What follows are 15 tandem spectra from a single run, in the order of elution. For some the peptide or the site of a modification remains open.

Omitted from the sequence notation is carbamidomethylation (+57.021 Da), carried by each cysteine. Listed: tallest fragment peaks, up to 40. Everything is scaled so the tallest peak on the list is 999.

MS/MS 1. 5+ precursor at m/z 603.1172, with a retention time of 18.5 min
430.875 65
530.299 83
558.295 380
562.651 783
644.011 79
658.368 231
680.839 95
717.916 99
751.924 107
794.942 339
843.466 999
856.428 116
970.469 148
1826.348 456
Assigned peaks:
y12 2+	658.37
y15 2+ +SSV	794.94
y15 3+	530.30
y16 2+ +P	843.47
y16 3+	562.65
b6	558.30
b9 +PSN	856.43
b10 +N	970.47
Possible sequences:
#1 AGRSSVPSNNIDGAPSSVELSKNRVAVGSR, 0.60

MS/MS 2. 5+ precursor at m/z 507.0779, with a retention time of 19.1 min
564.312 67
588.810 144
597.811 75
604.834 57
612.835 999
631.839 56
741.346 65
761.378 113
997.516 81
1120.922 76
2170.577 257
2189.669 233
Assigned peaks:
y7	761.38
y10 2+ +LPR	564.31
y11 2+ +P	612.84
b11 2+	597.81
y9-NH3	997.52
b11-H2O 2+	588.81
Possible sequences:
#1 VVHTEQKAVDSLPLPRPSSSEVR, 0.60

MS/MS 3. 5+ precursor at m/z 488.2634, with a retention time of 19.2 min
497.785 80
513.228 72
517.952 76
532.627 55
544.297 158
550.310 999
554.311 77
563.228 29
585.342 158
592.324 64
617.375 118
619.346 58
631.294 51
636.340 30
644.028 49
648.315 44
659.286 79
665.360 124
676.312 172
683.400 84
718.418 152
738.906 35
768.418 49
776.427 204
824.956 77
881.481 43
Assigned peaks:
y5	617.38
y6 +T	718.42
y7 +Y	881.48
y8 2+ +L	497.79
y10 2+ +KD	619.35
y11 2+ +K	683.40
y13 2+ +GE	776.43
y13 3+	517.95
y14 2+ +P	824.96
y14 3+	550.31
b6	676.31
y12-H2O 2+	738.91
b6-NH3	659.29
a6	648.32
Possible sequences:
#1 IMGPNYIPGEKKDLYTKSVQR, 0.90

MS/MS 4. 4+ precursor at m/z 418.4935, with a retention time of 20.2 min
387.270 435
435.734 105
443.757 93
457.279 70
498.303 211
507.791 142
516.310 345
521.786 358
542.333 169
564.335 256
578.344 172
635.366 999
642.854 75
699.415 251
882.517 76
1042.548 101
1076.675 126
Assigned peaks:
y3 +VLR	387.27
y4 +E	516.31
y10 2+	542.33
y12 2+ +DA	635.37
y13 2+ +K	699.42
b11	1042.55
b11 2+	521.79
b13 2+ +LE	642.85
y4-H2O	498.30
Possible sequences:
#1 TATKDAGRIAGLEVLR, 0.90

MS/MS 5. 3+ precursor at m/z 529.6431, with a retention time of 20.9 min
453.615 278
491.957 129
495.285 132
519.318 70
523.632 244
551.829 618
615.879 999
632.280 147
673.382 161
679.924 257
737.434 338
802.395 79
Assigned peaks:
y9 2+	495.29
y10 2+ +I	551.83
y11 2+ +K	615.88
y12 2+ +K	679.92
y12 3+	453.62
y13 2+ +D	737.43
y13 3+	491.96
b9 2+	519.32
parent-H2O 3+	523.63
Possible sequences:
#1 (ac)-ADKKIRIGINGFGR, 0.85

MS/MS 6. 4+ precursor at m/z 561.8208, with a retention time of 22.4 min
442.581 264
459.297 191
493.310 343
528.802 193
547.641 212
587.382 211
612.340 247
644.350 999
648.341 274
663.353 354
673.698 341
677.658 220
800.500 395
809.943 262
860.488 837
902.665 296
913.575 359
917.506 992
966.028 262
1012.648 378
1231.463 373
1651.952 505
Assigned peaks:
y4	459.30
y5 +K	587.38
y7 +NV	800.50
y8 +I	913.58
y9 +V	1012.65
y15 2+	860.49
y16 2+ +N	917.51
y17 2+ +P	966.03
y17 3+	644.35
Possible sequences:
#1 IISPNTEDAKYVINVKQIAK, 0.90

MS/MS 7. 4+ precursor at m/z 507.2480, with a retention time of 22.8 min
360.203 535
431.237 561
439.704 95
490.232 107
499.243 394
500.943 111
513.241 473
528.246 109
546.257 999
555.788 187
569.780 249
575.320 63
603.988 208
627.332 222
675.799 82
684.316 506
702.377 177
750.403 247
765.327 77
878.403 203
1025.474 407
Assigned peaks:
y4	360.20
y5 +A	431.24
y6 +D	546.26
b6	765.33
b7 +L	878.40
b7 2+	439.70
b8 +F	1025.47
b8 2+	513.24
b9 2+ +I	569.78
b11 2+ +ND	684.32
y6-H2O	528.25
b11-NH3 2+	675.80
internal FIND	490.23
Possible sequences:
#1 KGKMCCLFINDLDAGAGR, 0.90

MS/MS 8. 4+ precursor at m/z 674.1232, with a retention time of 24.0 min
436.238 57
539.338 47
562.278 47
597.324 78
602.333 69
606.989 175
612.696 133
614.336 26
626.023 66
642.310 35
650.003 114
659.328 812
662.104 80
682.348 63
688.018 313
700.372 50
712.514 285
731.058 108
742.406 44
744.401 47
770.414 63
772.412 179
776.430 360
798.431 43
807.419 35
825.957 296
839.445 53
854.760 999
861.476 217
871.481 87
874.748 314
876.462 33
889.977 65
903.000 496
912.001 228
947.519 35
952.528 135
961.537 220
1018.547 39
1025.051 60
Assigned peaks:
y4	562.28
y5 +P	659.33
y6 +I	772.41
y7 +V	871.48
y7 2+	436.24
b15 2+	776.43
b16 2+ +V	825.96
b17 2+ +A	861.48
b18 2+ +T	912.00
b19 2+ +V	961.54
y5-NH3	642.31
b18-H2O 2+	903.00
b19-H2O 2+	952.53
Possible sequences:
#1 ALAALKGKDRVTPDDVATVIPNCLR, 0.90

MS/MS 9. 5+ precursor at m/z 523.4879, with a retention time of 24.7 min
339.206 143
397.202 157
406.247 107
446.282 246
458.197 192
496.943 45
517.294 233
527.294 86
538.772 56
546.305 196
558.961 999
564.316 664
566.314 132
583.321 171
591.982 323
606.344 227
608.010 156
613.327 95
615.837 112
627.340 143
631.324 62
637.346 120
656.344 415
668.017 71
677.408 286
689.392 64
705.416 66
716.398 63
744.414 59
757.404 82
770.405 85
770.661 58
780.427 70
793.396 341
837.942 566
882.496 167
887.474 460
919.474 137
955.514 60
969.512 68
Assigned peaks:
y3 +MKK	406.25
y5 +GT	564.32
y6 +L	677.41
y6 2+	339.21
b4	458.20
b6 +VV	656.34
b7 +H	793.40
b7 2+	397.20
b10 2+ +PLK	566.31
b14 2+	780.43
b15 2+ +D	837.94
b15 3+	558.96
b16 2+ +V	887.47
b16 3+	591.98
y5-H2O	546.31
Possible sequences:
#1 RGEDVVHPLKVSLEDVYLGTMKK, 0.90

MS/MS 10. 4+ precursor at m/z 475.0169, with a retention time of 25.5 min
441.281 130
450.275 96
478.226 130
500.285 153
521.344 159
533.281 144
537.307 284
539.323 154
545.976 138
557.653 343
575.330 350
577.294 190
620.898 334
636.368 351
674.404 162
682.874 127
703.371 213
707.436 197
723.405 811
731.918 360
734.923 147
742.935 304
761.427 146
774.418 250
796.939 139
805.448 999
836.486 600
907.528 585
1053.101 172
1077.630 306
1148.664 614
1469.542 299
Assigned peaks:
y4	521.34
y5 +D	636.37
y6 +S	723.41
y7 +L	836.49
y8 +A	907.53
y10 +GI	1077.63
y10 2+	539.32
y11 +A	1148.66
y13 2+ +AK	674.40
y14 2+ +D	731.92
y15 2+ +F	805.45
y15 3+	537.31
y15-NH3 2+	796.94
internal SDKF	478.23
Possible sequences:
#1 SSIFDAKAGIALSDKFVK, 0.99

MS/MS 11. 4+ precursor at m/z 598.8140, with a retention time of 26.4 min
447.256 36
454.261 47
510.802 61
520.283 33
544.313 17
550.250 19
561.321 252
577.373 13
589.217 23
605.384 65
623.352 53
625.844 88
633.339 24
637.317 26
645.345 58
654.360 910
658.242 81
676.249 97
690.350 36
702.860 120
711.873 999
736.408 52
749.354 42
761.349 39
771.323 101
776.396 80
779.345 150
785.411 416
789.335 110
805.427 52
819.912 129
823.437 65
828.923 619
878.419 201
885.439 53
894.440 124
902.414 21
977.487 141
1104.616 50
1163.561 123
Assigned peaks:
y5	623.35
y7 2+ +QR	454.26
y8 2+ +L	510.80
y9 2+ +T	561.32
y10 2+ +E	625.84
y11 2+ +G	654.36
y12 2+ +D	711.87
y13 2+ +F	785.41
y14 2+ +S	828.92
y15 2+ +M	894.44
b6	736.41
b7 +S	823.44
b15 2+	885.44
y9-NH3	1104.62
y11-H2O 2+	645.35
y12-H2O 2+	702.86
y13-H2O 2+	776.40
y14-H2O 2+	819.91
b7-H2O	805.43
Possible sequences:
#1 LKTYVMSFDGETLQRYATIR, 0.99

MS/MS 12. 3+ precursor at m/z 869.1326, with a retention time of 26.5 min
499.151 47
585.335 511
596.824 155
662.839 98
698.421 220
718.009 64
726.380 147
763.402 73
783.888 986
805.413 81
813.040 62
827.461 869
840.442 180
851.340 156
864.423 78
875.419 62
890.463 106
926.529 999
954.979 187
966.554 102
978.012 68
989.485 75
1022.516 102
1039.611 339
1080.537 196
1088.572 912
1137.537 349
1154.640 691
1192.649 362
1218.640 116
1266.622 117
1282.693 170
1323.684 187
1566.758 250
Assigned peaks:
y5	585.34
y6 +L	698.42
y7 +E	827.46
y8 +V	926.53
y9 +I	1039.61
y10 +D	1154.64
y11 +Q	1282.69
y19 2+	1088.57
b9	966.55
b11 +PE	1192.65
b11 2+	596.82
b12 +M	1323.68
b13 2+ +Q	726.38
b14 +D	1566.76
b14 2+	783.89
b15 2+ +I	840.44
Possible sequences:
#1 GIMKPRPVSPEMQDIVELPEIAR, 0.90

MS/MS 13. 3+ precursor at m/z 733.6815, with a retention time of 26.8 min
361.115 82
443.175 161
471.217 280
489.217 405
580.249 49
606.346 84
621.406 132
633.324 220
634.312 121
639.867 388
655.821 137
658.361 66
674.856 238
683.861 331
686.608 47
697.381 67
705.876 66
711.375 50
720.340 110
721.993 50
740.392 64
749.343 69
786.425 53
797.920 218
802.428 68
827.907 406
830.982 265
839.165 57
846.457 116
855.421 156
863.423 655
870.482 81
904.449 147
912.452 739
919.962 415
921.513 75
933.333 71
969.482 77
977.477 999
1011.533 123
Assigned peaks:
y5	634.31
y6 +D	749.34
y10 2+	655.82
y11 2+ +E	720.34
y13 2+ +SK	827.91
y14 2+ +A	863.42
y15 2+ +L	919.96
y16 2+ +D	977.48
b3 +NMD	361.12
Possible sequences:
#1 NMDLASKEERYIDAAMWR, 0.90

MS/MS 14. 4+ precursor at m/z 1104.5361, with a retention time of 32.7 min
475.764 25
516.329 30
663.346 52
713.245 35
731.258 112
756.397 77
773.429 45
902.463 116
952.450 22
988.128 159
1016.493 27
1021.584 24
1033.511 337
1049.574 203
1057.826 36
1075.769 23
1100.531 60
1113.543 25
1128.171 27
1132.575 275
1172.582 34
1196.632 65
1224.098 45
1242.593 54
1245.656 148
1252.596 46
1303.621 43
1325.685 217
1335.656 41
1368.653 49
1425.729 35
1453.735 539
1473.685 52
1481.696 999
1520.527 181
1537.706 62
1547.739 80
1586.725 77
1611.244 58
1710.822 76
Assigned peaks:
y4	516.33
y6 +QE	773.43
y7 +E	902.46
y8 +M	1033.51
y9 +V	1132.58
y10 +L	1245.66
y13 +GNM	1547.74
y14 +Y	1710.82
y20 2+	1252.60
y22 2+ +MT	1368.65
y24 2+ +PE	1481.70
y24 3+	988.13
b7	756.40
b9 2+ +PP	475.76
b10 +V	1049.57
b11 +F	1196.63
b12 +E	1325.69
b12 2+	663.35
b13 +Q	1453.74
y8-NH3	1016.49
Possible sequences:
#1 LVNSREGPPVFEQPEMTYEKLMEYGNMLVMEQENVKR, 0.90

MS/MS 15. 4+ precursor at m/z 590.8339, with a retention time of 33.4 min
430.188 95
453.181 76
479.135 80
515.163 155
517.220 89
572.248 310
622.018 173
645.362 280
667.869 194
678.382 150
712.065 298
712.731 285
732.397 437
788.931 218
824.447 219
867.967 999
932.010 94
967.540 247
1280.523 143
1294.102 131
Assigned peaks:
y12 2+	667.87
y13 2+ +E	732.40
y14 2+ +L	788.93
y15 2+ +A	824.45
y16 2+ +S	867.97
y17 2+ +K	932.01
y18 2+ +A	967.54
y18 3+	645.36
y19 3+ +V	678.38
y20 3+ +T	712.07
Possible sequences:
#1 (ac)-ALTVAKSALEAIREKGLGGFMR, 0.85
#2 ALTVAK(ac)SALEAIREKGLGGFMR, 0.05
The fragments leave the site open.

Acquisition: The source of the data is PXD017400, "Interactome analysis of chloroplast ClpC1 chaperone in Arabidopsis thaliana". The biological source of the sample is Arabidopsis thaliana. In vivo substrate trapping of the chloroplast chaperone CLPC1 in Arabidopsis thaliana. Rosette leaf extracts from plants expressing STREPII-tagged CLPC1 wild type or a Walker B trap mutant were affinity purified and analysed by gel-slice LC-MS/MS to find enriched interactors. Experimental condition: material: rosette leaf, StrepTactin affinity eluate. The peptides come from proteins digested with trypsin. The instrument used was Q Exactive.